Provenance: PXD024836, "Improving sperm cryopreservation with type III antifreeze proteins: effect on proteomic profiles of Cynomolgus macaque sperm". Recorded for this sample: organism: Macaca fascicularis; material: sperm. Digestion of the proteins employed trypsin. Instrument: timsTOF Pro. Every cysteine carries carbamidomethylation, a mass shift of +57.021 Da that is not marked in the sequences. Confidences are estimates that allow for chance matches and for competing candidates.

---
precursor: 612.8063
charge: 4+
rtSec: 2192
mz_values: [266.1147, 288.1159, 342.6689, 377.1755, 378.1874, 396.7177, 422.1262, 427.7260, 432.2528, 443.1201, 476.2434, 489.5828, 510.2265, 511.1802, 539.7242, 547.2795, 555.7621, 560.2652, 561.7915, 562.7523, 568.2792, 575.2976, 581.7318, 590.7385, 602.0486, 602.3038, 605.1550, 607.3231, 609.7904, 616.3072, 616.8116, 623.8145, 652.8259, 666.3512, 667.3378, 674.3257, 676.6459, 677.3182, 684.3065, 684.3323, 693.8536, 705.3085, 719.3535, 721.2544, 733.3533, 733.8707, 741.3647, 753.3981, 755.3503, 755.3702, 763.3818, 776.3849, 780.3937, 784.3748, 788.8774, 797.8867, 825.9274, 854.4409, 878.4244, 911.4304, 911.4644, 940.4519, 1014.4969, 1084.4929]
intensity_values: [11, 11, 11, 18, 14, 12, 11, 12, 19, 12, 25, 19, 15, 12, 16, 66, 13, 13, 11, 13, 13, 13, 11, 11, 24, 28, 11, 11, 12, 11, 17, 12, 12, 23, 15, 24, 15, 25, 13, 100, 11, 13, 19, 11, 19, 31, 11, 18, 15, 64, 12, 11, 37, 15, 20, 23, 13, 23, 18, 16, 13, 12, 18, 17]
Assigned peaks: none
Peptide: unknown